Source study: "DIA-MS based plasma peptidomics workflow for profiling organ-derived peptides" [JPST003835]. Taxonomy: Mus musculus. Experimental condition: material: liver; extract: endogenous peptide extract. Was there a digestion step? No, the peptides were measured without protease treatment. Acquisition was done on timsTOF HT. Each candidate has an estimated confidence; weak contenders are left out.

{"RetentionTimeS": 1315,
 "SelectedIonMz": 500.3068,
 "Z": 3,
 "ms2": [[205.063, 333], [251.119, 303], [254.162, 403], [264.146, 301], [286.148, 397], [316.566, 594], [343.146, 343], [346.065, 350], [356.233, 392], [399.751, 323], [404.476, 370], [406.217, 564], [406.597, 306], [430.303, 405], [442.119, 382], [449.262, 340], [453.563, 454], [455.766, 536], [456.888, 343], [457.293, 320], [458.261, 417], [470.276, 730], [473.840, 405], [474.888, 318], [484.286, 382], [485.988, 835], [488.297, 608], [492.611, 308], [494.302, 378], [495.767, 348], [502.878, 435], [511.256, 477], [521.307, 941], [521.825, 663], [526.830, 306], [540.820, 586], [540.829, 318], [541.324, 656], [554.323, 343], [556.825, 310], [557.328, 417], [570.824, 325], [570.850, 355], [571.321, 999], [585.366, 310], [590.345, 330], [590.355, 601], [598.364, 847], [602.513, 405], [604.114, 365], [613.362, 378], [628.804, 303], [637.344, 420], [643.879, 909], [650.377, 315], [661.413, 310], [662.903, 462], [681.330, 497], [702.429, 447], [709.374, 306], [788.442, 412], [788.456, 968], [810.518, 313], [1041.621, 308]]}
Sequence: ERLAKLSDGVAVLK
Est. probability: 0.98
Formula: C66H119N19O20
Theoretical neutral mass: 1497.8879 Da
Precursor mass error: +7.1 ppm
Bonds covered: 8 of 13
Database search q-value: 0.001
From protein: 60 kDa heat shock protein, mitochondrial (Hspd1, P63038)
Protein positions: 392-405
Fragment ions: y4 = 430.303; y8 = 788.456; y13 3+ = 457.293; b2 = 286.148; b4 = 470.276; b5 = 598.364; b6 2+ = 356.233; b7 2+ = 399.751; b11 2+ = 570.824; precursor-H2O 3+ = 494.302